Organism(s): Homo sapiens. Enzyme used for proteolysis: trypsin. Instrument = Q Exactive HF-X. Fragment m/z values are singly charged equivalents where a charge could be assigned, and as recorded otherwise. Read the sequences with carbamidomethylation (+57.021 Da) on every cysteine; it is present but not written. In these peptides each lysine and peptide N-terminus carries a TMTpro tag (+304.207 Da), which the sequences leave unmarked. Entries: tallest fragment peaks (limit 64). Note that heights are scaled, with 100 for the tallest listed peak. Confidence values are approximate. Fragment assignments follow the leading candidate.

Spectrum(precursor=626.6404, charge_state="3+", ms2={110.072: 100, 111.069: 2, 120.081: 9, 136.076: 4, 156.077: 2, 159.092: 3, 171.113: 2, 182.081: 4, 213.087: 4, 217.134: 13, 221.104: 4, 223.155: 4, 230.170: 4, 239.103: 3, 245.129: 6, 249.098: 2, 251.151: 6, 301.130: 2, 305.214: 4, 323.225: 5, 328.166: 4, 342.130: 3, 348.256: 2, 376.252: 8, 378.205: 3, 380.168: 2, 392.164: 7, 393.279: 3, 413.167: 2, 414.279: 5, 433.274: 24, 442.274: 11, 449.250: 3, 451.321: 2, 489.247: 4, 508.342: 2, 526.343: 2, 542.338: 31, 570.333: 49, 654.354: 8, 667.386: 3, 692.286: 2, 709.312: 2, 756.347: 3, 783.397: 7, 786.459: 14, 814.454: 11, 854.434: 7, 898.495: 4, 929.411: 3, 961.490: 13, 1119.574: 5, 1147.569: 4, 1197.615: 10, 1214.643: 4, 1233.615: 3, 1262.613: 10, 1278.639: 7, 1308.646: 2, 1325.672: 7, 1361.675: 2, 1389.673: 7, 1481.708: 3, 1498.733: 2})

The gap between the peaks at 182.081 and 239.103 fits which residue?
A gap of 57.022 fits glycine (G), residue mass 57.021.

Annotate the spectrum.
{"110.072": "imm(H)", "120.081": "imm(F)", "136.076": "imm(Y)", "159.092": "imm(W)", "171.113": "int LG", "182.081": "y(1)", "223.155": "int HL-CO", "239.103": "y(2)", "245.129": "y(4) 2+", "251.151": "int HL", "301.130": "int WN", "305.214": "tag ion", "348.256": "a(1)", "376.252": "b(1)", "380.168": "int NQH", "392.164": "int PFM[Oxidation]", "433.274": "b(2)", "489.247": "y(4)", "542.338": "a(3)", "570.333": "b(3)", "667.386": "b(4)", "692.286": "int PFM[Oxidation]WN", "786.459": "a(5)", "814.454": "b(5)", "961.490": "b(6)", "1119.574": "a(7)", "1147.569": "b(7)", "1197.615": "b(8)-CH4SO", "1325.672": "b(9)-CH4SO", "1361.675": "a(9)", "1389.673": "b(9)"}

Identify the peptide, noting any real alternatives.
AGHPFM[Oxidation]WNQHLGY
How sure: high
Other candidates: none in contention

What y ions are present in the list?
y1, y2 and y4.